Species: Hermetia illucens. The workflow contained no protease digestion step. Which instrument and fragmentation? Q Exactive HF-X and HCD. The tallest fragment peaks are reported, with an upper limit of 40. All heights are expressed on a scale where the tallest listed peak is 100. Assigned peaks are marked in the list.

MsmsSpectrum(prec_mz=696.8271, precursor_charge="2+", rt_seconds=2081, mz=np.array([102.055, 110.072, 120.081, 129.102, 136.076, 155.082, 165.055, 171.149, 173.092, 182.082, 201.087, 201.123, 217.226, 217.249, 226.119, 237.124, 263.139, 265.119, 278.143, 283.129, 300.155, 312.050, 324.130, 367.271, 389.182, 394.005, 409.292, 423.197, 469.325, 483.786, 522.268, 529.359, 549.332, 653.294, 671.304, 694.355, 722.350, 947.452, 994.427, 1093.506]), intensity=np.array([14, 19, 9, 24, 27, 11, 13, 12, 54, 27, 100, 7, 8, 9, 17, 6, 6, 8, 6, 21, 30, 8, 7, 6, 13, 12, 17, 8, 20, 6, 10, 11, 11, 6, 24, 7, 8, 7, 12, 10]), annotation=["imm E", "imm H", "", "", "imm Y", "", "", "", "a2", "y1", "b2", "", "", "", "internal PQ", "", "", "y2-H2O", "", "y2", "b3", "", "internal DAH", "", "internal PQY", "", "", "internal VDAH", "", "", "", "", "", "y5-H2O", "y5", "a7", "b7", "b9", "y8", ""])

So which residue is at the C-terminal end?
Y, that is, tyrosine.

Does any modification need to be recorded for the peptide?
No, none.

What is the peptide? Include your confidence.
AEVVDAHPQYTY, probability 99%